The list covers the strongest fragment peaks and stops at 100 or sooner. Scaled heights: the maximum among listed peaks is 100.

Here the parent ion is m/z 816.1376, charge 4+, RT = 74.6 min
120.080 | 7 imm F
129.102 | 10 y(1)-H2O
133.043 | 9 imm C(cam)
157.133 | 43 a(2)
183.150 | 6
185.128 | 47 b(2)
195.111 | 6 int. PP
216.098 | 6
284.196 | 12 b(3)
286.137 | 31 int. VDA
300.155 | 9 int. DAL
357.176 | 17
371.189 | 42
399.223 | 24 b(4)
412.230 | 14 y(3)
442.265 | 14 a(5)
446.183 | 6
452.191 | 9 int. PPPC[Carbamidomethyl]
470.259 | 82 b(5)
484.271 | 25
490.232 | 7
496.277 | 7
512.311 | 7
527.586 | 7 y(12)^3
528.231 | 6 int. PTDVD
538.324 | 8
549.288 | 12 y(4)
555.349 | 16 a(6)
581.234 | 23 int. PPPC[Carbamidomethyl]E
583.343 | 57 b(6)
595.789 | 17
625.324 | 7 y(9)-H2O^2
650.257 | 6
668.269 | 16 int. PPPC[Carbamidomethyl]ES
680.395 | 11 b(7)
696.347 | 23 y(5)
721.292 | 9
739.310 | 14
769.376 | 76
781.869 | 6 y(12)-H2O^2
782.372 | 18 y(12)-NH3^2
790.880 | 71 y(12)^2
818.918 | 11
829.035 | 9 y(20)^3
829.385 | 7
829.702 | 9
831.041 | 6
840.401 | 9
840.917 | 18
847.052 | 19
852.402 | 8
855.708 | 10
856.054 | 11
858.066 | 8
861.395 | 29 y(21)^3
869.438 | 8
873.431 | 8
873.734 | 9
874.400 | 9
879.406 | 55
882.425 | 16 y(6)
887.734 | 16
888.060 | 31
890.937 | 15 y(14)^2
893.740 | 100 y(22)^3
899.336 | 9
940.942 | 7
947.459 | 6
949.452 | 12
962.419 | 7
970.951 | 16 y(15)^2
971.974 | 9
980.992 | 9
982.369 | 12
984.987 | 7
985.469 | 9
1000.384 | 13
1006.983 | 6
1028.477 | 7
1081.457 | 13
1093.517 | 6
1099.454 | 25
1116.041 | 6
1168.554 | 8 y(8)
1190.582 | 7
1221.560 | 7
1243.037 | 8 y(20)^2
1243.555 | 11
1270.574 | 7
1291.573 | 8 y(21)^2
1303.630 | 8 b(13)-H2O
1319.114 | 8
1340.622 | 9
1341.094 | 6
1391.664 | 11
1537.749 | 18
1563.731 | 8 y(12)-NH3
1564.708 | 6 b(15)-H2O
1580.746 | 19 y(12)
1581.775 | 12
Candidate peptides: {"AIVDALPPPC[Carbamidomethyl]ESAC[Carbamidomethyl]TVPTDVDK[Carbamyl]WFHHQK": 0.85, "other": 0.15}
Modifications: carbamidomethylation on C10, carbamidomethylation on C14 and carbamylation on K22
Formula: C144H217N39O44S2
Precursor error: -5.2 ppm
Species: Homo sapiens
Precursor neutral mass: 3260.521 Da
Order taken from the database: A1-I2, P9-A13, T15-V16, P17-V20, D21-K22, H26-K28

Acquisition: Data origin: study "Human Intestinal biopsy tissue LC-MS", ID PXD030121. The sample derives from Homo sapiens. Sample details: material: colon biopsy tissue; clinical group: severe ulcerative colitis; treatment: none (no infliximab history). Proteins were cut into peptides with trypsin. Acquired on Orbitrap Exploris 480 with HCD.